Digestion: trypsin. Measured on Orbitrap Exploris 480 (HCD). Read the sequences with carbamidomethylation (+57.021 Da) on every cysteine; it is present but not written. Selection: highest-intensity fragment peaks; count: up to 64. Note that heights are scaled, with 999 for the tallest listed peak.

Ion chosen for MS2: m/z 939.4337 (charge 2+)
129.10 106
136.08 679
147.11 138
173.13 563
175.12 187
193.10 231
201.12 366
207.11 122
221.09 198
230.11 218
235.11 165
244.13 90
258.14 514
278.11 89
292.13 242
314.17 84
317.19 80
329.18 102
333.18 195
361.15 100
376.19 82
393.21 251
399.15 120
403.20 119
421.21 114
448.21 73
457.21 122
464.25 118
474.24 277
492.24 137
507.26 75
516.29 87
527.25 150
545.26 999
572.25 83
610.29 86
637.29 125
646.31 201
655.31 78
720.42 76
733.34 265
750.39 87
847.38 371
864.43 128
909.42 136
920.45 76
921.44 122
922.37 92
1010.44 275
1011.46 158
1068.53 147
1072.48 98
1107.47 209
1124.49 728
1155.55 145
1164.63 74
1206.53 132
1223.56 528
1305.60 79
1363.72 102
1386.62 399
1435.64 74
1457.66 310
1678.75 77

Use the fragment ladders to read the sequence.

At charge 2+, a precursor m/z of 939.4337 gives a neutral mass of 1876.853 Da.

For the y series, read from the C-terminus and start from water plus a proton (19.018):
y1 147.11: +128.09 = K
y? 333.18: +186.07 = a gap that could be W, or A + D, or E + G
y? 448.21: +115.03 = D
y? 545.26: +97.05 = P
y? 646.31: +101.05 = T
y? 733.34: +87.03 = S
y? 847.38: +114.04 = N
y? 1010.44: +163.06 = Y
y? 1124.49: +114.05 = N
y? 1223.56: +99.07 = V
y? 1386.62: +163.06 = Y
y? 1457.66: +71.04 = A
Remaining mass between the last y ion and MH+: 420.20 = a gap (residues unknown)

b ladder (N-terminus first), start = proton (1.007):
b2 201.12: +200.11 = a gap that could be L/I + S, or T + V
b3 258.14: +57.02 = G
b4 421.21: +163.07 = Y
b5 492.24: +71.03 = A
b6 655.31: +163.07 = Y

These steps get as far as <200.11>GYAYVNYNSTPD<186.07>K, leaving the gaps open.

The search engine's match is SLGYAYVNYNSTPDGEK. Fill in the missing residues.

- SL: calculated 200.116, observed 200.11
- GE: calculated 186.064, observed 186.07
The peptide's calculated mass is 1876.848 Da.

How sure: near certain, 99%
Identified fragments:
y1-H2O: 129.10
Y immonium: 136.08
y1: 147.11
a2: 173.13
GY-CO internal: 193.10
b2: 201.12
YA-CO internal: 207.11
GY internal: 221.09
YA internal: 235.11
b3: 258.14
NY internal: 278.11
GYA internal: 292.13
y3: 333.18
a4: 393.21
PDGE internal: 399.15
b4-H2O: 403.20
b4: 421.21
y4: 448.21
a5: 464.25
b5-H2O: 474.24
b5: 492.24
y5-H2O: 527.25
y5: 545.26
y6: 646.31
b6: 655.31
y7: 733.34
y8: 847.38
y9: 1010.44
y10-NH3: 1107.47
y10: 1124.49
y11-NH3: 1206.53
y11: 1223.56
y12: 1386.62
y13: 1457.66